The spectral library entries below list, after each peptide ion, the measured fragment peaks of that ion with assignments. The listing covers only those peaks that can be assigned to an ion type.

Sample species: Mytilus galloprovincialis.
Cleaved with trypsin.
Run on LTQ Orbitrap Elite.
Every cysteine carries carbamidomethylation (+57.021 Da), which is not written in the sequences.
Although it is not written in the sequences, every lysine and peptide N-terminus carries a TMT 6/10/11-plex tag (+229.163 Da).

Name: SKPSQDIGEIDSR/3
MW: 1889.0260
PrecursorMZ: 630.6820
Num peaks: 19
175.119 22 y1
230.170 71 tag ion
245.124 11 y2-NH3
262.151 100 y2
289.207 5 a1
300.155 4 internal IGE
317.202 12 b1
337.734 4 b2^2
360.151 5 y3-NH3
428.177 9 internal PSQD
646.464 14 a2
676.323 12 y6
789.408 24 y7
904.428 5 y8
1101.628 44 b6
1216.576 21 y11
1271.731 12 b8
1372.775 8 a9
1400.776 9 b9
Estimated confidence: 0.99

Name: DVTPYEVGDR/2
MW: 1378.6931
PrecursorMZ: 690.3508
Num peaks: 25
136.075 8 imm(Y)
158.091 20 y1-NH3
175.118 72 y1
230.169 100 tag ion
273.118 9 y2-NH3
290.145 9 y2
330.138 13 y3-NH3
345.195 70 b1
390.164 35 internal PYE
416.270 25 a2
429.206 9 y4-NH3
444.262 18 b2
446.232 15 y4
461.235 7 internal VTPY
491.210 6 internal TPYE
517.314 8 a3
527.298 11 b3-H2O
545.310 56 b3
777.425 8 a5
805.426 18 b5
818.362 10 y7-NH3
835.386 24 y7
934.458 17 b6
936.426 7 y8
1035.505 40 y9
Estimated confidence: 0.99

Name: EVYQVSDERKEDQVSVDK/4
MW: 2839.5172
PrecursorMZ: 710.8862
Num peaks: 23
101.071 7 imm(Q)
136.075 15 imm(Y)
230.170 100 tag ion
331.218 14 a1
359.212 37 b1
376.275 49 y1
430.285 13 a2
458.281 37 b2
491.302 29 y2
590.370 15 y3
593.349 5 a3
597.671 10 y11^3
621.343 36 b3
677.402 38 y4
721.407 5 a4
749.402 37 b4
776.470 11 y5
848.471 10 b5
887.502 7 y6-NH3
904.528 20 y6
1050.528 24 b7
1936.998 31 b12
2065.048 6 b13
Estimated confidence: 0.99

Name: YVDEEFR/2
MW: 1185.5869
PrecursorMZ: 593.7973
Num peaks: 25
102.053 22 imm(E)
112.086 13 imm(R-NH3)
120.080 65 imm(F)
136.075 30 imm(Y)
158.092 43 y1-NH3
175.118 100 y1
230.169 84 tag ion
305.159 33 y2-NH3
322.186 70 y2
344.144 11 internal VDE
365.237 28 a1
374.118 12 internal DEE
393.232 33 b1
434.200 6 y3-NH3
451.228 14 y3
492.301 14 b2
580.270 54 y4
607.326 91 b3
678.266 6 y5-NH3
695.296 13 y5
708.373 22 a4
736.368 43 b4
794.364 12 y6
837.413 16 a5
865.408 25 b5
Estimated confidence: 0.99

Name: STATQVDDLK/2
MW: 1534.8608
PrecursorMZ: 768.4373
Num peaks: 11
230.170 100 tag ion
317.202 15 b1
376.275 27 y1
418.250 17 b2
461.292 11 a3
489.287 16 b3
489.360 30 y2
590.334 17 b4
604.387 15 y3
718.393 20 b5
1047.510 19 b8
Estimated confidence: 0.99

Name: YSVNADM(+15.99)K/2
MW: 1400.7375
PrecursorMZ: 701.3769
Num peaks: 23
136.076 3 imm(Y)
230.170 100 tag ion
365.238 24 a1
376.275 16 y1
393.233 19 b1
452.269 9 a2
459.312 30 y2-CH4SO
462.253 2 b2-H2O
480.265 32 b2
551.339 14 a3
574.339 7 y3-CH4SO
579.333 14 b3
645.376 8 y4-CH4SO
665.381 9 a4
693.376 17 b4
736.421 3 a5
759.420 10 y5-CH4SO
764.411 6 b5
851.445 11 a6
858.484 4 y6-CH4SO
879.440 27 b6
945.521 14 y7-CH4SO
962.470 3 b7-CH4SO
Estimated confidence: 0.99